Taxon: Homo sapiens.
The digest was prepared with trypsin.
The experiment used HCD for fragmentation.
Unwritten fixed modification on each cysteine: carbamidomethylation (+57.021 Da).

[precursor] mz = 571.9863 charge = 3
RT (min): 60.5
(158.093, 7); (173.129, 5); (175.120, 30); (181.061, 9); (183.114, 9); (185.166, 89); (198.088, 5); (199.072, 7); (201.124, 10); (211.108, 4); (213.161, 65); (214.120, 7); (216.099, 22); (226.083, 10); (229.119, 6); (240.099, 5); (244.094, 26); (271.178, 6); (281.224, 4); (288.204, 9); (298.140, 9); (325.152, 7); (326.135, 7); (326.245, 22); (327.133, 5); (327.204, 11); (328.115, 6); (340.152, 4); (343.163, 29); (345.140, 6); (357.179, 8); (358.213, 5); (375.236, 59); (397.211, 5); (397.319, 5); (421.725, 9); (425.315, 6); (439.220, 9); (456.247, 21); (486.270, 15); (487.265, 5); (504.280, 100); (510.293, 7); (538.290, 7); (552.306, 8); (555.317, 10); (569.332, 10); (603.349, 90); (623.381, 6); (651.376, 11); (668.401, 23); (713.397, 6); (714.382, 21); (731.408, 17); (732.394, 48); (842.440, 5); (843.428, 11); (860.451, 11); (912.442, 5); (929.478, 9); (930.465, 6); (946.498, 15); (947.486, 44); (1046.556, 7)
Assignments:
504.280: y4
603.349: y5
185.166: a2
213.161: b2
375.236: y3
947.486: y8
175.120: y1
343.163: int VNE
244.094: int NE
668.401: b6
216.099: int NE-CO
326.245: b3
456.247: int LVNE
714.382: y6-NH3
731.408: y6
486.270: y4-H2O
860.451: y7
843.428: y7-NH3
651.376: b6-NH3
327.204: int LVN
201.124: int SL
226.083: int NE-H2O
183.114: int SL-H2O
288.204: y2
929.478: y8-H2O
421.725: y7-H2O^2
357.179: int Q(deam)QV
158.093: y1-NH3
1046.556: y9
325.152: int VNE-H2O
214.120: int VN
229.119: int EV
345.140: int SQ(deam)Q
271.178: y2-NH3
713.397: y6-H2O
930.465: y8-NH3
425.315: b4
397.319: a4
358.213: y3-NH3
842.440: y7-H2O
173.129: int SL-CO
327.133: int SQ(deam)Q-H2O
211.108: int EV-H2O
What it could be:
  LVLVNEVSQ(deam)QVESLR | 75%
  LVLVNEVSQQ(deam)VESLR | 20%
The site of the modification is ambiguous.
Taxon: Homo sapiens